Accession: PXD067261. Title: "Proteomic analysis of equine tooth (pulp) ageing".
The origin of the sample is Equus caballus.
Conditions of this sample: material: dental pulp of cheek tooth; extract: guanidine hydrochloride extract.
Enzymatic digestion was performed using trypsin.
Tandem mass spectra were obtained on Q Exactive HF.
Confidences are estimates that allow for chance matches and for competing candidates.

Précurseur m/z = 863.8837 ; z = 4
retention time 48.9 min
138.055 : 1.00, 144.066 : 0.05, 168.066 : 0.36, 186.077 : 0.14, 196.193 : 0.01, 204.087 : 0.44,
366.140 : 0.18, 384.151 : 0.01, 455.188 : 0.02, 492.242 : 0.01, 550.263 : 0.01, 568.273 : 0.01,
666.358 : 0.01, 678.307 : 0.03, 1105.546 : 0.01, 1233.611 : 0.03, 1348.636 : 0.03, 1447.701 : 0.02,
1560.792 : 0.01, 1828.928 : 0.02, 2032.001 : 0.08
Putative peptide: unassigned
Precursor neutral mass: 3451.506 Da